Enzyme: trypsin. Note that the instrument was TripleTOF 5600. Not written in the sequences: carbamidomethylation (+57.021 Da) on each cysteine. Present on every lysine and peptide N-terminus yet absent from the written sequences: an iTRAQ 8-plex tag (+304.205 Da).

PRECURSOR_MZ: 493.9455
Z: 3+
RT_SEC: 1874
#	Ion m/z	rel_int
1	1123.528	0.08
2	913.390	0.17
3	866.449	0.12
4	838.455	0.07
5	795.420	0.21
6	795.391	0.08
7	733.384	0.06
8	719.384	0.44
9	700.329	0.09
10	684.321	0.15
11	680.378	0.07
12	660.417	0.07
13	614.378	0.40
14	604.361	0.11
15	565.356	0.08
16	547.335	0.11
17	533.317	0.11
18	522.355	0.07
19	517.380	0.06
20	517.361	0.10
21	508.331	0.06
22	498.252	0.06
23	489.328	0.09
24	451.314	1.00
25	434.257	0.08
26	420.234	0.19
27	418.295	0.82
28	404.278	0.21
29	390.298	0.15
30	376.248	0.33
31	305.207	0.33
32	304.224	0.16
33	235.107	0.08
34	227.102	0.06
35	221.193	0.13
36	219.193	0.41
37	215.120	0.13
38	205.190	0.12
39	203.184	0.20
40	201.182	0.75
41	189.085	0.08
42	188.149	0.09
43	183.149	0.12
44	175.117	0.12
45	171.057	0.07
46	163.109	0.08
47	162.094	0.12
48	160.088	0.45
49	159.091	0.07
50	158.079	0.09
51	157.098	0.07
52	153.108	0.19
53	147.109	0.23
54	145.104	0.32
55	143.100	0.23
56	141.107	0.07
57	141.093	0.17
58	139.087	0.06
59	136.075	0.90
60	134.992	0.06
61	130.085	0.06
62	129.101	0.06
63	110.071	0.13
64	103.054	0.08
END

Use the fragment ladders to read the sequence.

The neutral mass is 1478.815 Da for the 3+ precursor at m/z 493.9455.

b ions in order from the N-terminus, measured from a proton (1.007):
b1 376.248: +375.241 = A with the terminal +304.21
b2 489.328: +113.080 = L/I
b3 604.361: +115.033 = D
b4 719.384: +115.023 = D
b5 866.449: +147.065 = F
Mass difference, last b ion to MH+ minus H2O: 595.36 = maybe K(+304.21) + Y; order not shown

These steps get as far as ALDDF<595.36>, leaving the gaps open. Mass does not tell L from I, so L stands for either.

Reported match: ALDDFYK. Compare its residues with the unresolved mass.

595.36 Da is YK(itraq8), whose residues add up to 595.364.
Calculated mass 1478.823 Da; observed 1478.815 Da.

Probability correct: 98%
Matched peaks: 136.075 Y immonium, 376.248 b1, 451.314 y1, 489.328 b2, 604.361 b3, 614.378 y2, 719.384 b4, 838.455 a5, 866.449 b5